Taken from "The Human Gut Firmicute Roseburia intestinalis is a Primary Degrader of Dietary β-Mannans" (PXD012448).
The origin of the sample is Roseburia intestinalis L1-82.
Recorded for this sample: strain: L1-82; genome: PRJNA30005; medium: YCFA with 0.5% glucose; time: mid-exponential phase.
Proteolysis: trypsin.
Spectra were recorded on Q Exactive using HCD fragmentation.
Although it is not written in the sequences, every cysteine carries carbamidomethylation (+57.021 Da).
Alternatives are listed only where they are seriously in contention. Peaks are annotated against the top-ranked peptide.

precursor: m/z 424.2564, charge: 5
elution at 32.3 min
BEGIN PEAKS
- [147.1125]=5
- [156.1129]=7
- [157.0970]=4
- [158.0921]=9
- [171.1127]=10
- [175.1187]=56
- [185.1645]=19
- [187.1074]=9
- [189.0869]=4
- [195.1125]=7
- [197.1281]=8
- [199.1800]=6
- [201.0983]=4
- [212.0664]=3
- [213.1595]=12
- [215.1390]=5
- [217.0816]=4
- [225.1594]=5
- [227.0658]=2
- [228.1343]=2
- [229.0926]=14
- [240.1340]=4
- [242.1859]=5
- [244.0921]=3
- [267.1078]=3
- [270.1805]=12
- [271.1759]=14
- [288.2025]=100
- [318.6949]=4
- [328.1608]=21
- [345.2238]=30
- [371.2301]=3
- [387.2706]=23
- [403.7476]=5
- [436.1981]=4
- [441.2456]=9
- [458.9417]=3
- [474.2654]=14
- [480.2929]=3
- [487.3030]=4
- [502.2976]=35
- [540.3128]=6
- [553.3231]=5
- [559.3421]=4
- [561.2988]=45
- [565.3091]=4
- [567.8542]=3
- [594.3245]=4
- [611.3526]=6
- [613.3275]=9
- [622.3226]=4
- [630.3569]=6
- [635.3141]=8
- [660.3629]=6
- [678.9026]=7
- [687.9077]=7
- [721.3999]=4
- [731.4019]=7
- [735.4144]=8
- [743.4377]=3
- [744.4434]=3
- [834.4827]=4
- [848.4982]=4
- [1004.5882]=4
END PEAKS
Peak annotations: 175.1187 is y1 +R | 288.2025 is y2 +I | 387.2706 is y3 +V | 502.2976 is y4 +D | 630.3569 is y5 +Q | 743.4377 is y6 +I | 171.1127 is b2 +LG | 270.1805 is b3 +V | 834.4827 is b8 | 1004.5882 is b10 +LG | 559.3421 is b11²⁺ +L | 687.9077 is b13²⁺ +KE | 458.9417 is b13³⁺ | 744.4434 is b14²⁺ +I | 158.0921 is y1-NH3 | 271.1759 is y2-NH3 | 613.3275 is y5-NH3 | 678.9026 is b13-H2O²⁺ | 242.1859 is a3 | 157.0970 is internal GV | 185.1645 is internal VL-CO | 213.1595 is internal VL | 228.1343 is internal GLG | 244.0921 is internal QD | 267.1078 is internal EH | 371.2301 is internal LKE
Suggested sequence: LGVLKEHGLGLKEIQDVIR - almost certain
Mods: none; Error: +4.1 ppm; Matched intensity: 55%; Bonds covered: 11 of 18; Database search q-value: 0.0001; Protein: phosphoserine phosphatase (thrH, C7GD59); Protein's organism: Roseburia intestinalis; Residues whose order the peaks leave open: L1-G2, L4-G8, L9-G10, K12-E13